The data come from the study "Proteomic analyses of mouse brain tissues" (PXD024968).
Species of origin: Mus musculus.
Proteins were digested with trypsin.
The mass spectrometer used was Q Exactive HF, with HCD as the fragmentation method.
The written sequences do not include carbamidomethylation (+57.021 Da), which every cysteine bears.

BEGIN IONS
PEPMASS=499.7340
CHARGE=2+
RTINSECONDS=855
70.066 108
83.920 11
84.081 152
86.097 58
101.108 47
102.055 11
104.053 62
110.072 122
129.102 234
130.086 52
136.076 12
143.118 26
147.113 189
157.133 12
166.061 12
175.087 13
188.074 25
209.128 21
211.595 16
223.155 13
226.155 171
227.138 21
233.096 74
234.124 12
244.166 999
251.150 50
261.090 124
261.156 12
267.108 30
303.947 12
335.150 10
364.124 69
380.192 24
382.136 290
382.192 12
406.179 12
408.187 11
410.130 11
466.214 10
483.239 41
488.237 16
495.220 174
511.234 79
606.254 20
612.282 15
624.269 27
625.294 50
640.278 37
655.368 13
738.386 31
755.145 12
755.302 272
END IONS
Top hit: MEIHEDPK
Match confidence: secure
Mods: none; Chemical formula: C42H67N11O15S; Calculated monoisotopic mass: 997.4539 Da; Precursor mass error: -0.4 ppm; Share of listed intensity explained: 92%; Bond coverage: 6 of 7; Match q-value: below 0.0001; Source protein: Myosin-binding protein C, fast-type (Mybpc2, Q5XKE0); Taxon: Mus musculus; Order not shown by the fragments: M1-E2
Peaks accounted for: {"y2": 244.166, "internal HED": 382.136, "b6": 755.302, "y1-H2O": 129.102, "y1": 147.113, "internal IHED": 495.220, "y2-H2O": 226.155, "K-NH3 immonium": 84.081, "b2": 261.090, "H immonium": 110.072, "P immonium": 70.066, "b4": 511.234, "a2": 233.096, "internal HED-H2O": 364.124, "M immonium": 104.053, "L/I immonium": 86.097, "y1-NH3": 130.086, "y5": 625.294, "internal IH": 251.150, "K immonium": 101.108, "a4": 483.239, "b5": 640.278, "y6": 738.386, "internal HE": 267.108, "internal EIH": 380.192, "y2-NH3": 227.138, "y4": 488.237, "a5": 612.282, "internal IH-CO": 223.155, "E immonium": 102.055}